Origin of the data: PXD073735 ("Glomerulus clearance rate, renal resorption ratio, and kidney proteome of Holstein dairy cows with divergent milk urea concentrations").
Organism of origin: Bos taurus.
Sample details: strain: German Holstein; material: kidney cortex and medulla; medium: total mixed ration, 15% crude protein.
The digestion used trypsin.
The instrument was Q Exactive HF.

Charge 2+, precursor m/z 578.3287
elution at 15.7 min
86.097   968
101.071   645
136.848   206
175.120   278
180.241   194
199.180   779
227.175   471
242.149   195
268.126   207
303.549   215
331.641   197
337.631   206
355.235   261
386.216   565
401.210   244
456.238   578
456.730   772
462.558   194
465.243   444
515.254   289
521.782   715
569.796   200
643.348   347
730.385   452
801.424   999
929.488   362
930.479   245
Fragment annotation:
86.097 → immonium L/I
101.071 → immonium Q
175.120 → y1+
199.180 → a2+
227.175 → b2+
242.149 → int(LQ)
355.235 → b3+
386.216 → y3+
401.210 → y7++
456.238 → y8-H2O++
456.730 → y8-NH3++
465.243 → y8++
515.254 → y4+
521.782 → y9++
643.348 → y5+
730.385 → y6+
801.424 → y7+
929.488 → y8+
Suggested sequence: ILQASKEPNR (prob. 99%)
Molecular formula: C49H86N16O16
Error: +1.8 ppm
Matched intensity: 83%
Backbone bonds with an ion: 8 of 9
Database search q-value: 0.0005
Organism: Bos taurus